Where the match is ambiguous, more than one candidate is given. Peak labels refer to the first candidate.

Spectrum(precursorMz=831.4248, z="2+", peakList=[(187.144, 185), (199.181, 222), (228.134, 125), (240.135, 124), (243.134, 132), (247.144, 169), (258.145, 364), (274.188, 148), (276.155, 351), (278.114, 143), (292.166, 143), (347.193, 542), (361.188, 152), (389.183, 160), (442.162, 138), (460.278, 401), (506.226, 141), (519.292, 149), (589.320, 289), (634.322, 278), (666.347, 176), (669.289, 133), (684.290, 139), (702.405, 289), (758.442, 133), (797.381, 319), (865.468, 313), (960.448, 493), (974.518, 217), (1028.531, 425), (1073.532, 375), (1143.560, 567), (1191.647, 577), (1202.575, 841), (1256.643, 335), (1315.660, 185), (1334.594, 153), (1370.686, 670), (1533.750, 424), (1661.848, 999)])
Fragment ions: 276.155: y2, 347.193: y3, 460.278: y4, 589.320: y5, 702.405: y6, 865.468: y7, 1028.531: y8, 1143.560: y9, 1256.643: y10, 1370.686: y11, 1533.750: y12, 292.166: b2, 519.292: b4, 634.322: b5, 797.381: b6, 960.448: b7, 1073.532: b8, 1202.575: b9, 1315.660: b10, 258.145: y2-H2O, 389.183: b3-NH3, 1661.848: p, 228.134: internal-NL, 243.134: internal-LE, 278.114: internal-YN, 442.162: internal-DYY, 506.226: internal-YNLD
Plausible peptides:
- KYNLDYYLEIAEK (prob. 0.99)
PTMs: none
Chemical formula: C78H116N16O24
Theoretical neutral mass: 1660.8348 Da
Explained intensity: 79%
Bonds covered: 11 of 12
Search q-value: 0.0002
Measured neutral mass: 1660.835 Da

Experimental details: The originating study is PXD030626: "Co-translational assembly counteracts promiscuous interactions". Source organism: Saccharomyces cerevisiae. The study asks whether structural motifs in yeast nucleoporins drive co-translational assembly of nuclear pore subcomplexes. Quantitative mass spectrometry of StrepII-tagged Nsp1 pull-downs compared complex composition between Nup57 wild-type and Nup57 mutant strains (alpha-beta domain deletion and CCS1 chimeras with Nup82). The sample: material: affinity pull-down eluate. Digest: trypsin. Source instrument: Orbitrap Fusion Lumos. Multiply charged fragments may be listed at their singly charged m/z, since the data were charge-deconvoluted.